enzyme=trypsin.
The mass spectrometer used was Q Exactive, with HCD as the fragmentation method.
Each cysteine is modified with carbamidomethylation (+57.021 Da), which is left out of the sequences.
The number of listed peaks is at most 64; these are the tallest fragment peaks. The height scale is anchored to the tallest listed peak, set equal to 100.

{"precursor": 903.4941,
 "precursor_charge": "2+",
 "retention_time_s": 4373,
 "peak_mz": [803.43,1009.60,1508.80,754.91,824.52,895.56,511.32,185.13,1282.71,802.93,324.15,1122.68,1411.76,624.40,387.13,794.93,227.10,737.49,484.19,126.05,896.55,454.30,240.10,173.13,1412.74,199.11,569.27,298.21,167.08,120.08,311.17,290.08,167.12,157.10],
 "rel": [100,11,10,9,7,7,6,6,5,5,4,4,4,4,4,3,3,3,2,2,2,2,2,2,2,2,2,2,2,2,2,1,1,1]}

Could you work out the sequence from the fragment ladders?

Precursor neutral mass is 1804.974 Da (m/z 903.4941, charge state 2+).

y-ion ladder, read starting at the C-terminus, from H2O plus a proton (19.018):
y1 185.13: +166.11 = R(+10.01)
y2 298.21: +113.08 = L/I
y ion 454.30: +156.09 = maybe R, or G + V; order not shown
y ion 511.32: +57.02 = G
y ion 624.40: +113.08 = L/I
y ion 737.49: +113.09 = L/I
y ion 824.52: +87.03 = S
y ion 895.56: +71.04 = A
y ion 1009.60: +114.04 = N
y ion 1122.68: +113.08 = L/I
y ion 1282.71: +160.03 = C(+57.02)
y ion 1411.76: +129.05 = E
Subtracting the last y ion from MH+: 394.22 = an unread stretch

So far the sequence reads [394.22 Da]ECLNASLLG[156.09 Da]LR[+10.0083], with masses in place of the unread parts. L = Leu or Ile.

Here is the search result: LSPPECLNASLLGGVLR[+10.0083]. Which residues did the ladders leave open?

394.22 = LSPP (calculated 394.222)
156.09 = GV (calculated 156.090)
The peptide's calculated mass is 1804.974 Da.

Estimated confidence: confident, 99%
Annotated peaks: 157.10 [internal GV], 167.12 [y1-H2O], 173.13 [a2], 185.13 [y1], 199.11 [internal PE-CO], 227.10 [internal PE], 290.08 [internal EC], 298.21 [y2], 324.15 [internal PPE], 387.13 [internal PEC], 454.30 [y4], 484.19 [internal PPEC], 511.32 [y5], 624.40 [y6], 737.49 [y7], 754.91 [y14²⁺], 803.43 [y15²⁺], 824.52 [y8], 895.56 [y9], 1009.60 [y10], 1122.68 [y11], 1282.71 [y12], 1411.76 [y13]